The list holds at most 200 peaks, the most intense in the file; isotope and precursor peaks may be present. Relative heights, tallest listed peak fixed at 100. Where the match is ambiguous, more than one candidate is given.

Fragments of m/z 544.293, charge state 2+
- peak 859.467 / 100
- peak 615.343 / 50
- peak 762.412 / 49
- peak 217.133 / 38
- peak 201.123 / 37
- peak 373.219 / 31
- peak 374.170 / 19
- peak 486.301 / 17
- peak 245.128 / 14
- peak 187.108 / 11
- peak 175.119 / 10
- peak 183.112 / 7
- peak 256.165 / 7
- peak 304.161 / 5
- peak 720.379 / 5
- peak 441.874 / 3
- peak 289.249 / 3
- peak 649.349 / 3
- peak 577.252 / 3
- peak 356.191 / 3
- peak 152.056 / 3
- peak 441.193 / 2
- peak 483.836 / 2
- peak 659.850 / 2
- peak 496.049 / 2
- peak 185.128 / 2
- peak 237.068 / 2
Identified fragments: 175.119 y1 | 373.219 y3 | 486.301 y4 | 615.343 y5 | 762.412 y6 | 859.467 y7 | 356.191 y3-17 | 201.123 a2 | 217.133 int. PF-28 | 245.128 int. PF | 374.170 int. PFE
Possible identities: {"EVPFEIPTR": 0.99}
Monoisotopic mass: 1086.5710 Da | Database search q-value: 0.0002 | Precursor neutral mass: 1086.571 Da | Order not shown by the fragments: E1-V2, P7-T8

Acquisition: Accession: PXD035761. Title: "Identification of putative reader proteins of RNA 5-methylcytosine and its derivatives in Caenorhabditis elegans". Origin (species): Caenorhabditis elegans. Enzyme used for proteolysis: trypsin. Spectra from Q Exactive. Peaks come from MaxQuant's processed lists, in which most multiply charged fragments are given as 1+.